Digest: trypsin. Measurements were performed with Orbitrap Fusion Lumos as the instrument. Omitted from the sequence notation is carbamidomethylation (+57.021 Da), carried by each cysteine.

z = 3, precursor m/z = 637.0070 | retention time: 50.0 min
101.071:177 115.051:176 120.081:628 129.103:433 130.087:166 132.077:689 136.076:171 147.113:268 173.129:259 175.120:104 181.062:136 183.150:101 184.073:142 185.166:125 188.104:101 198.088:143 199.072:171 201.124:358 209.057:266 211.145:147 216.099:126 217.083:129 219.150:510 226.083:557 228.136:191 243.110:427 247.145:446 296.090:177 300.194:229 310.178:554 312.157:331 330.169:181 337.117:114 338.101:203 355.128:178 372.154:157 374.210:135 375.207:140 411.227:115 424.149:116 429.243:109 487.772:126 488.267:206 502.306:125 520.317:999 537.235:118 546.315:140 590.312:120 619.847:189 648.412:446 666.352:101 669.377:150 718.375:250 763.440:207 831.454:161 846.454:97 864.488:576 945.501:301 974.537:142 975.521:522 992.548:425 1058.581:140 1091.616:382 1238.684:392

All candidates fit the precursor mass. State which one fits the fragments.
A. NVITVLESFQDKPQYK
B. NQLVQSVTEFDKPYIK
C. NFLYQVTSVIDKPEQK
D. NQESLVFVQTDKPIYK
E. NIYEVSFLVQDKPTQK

D fits best.

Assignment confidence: 99%
Identified fragments: immonium Q 101.071, immonium F 120.081, y1-H2O 129.103, y1-NH3 130.087, immonium Y 136.076, y1 147.113, SL-CO internal 173.129, PI-CO internal 183.150, ES-H2O internal 199.072, SL internal 201.124, PI internal 211.145, ES internal 217.083, VF-CO internal 219.150, b2-NH3 226.083, VQ internal 228.136, b2 243.110, VF internal 247.145, SLV internal 300.194, y2 310.178, ESL-H2O internal 312.157, ESL internal 330.169, b3-NH3 355.128, b3 372.154, PIY internal 374.210, FVQ internal 375.207, y8-H2O^2 487.772, y8-NH3^2 488.267, y4-H2O 502.306, y4 520.317, y9^2 546.315, y10^2 619.847, y5 648.412, y11^2 669.377, y6 763.440, y7 864.488, y8-H2O 974.537, y8-NH3 975.521, y8 992.548, y9 1091.616, y10 1238.684